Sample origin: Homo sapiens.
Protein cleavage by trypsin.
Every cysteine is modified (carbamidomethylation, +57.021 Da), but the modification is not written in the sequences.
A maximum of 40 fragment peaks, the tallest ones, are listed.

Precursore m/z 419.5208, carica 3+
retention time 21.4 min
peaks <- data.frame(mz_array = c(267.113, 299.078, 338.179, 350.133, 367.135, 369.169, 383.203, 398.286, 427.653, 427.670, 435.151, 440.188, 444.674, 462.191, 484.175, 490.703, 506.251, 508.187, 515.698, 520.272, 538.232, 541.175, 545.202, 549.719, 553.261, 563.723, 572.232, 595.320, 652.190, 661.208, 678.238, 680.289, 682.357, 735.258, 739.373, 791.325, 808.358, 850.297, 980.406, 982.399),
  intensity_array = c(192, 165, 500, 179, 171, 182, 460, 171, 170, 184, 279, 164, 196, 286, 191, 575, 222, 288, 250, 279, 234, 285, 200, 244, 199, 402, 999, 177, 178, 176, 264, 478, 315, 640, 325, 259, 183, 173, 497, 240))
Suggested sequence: LYGDQCHHNL
Conf.: 99%
Modified residues: only the fixed ones
Molecular formula: C53H77N17O17S
Theoretical neutral mass: 1255.5404 Da
Mass error: +0.1 ppm
Intensity explained: 38%
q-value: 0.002
Protein match: Glucagon receptor (GCGR, P47871)
Location: 38-47
Species: Homo sapiens
Specificity: one end was not made by the enzyme
Stretches of unproven order: H8-L10
Identified fragments: 572.232 y9^2 | 490.703 y8^2 | 980.406 y8 | 680.289 y5 | 383.203 y3 | 563.723 y9-NH3^2 | 462.191 y7^2 | 520.272 y4 | 791.325 y6-NH3 | 808.358 y6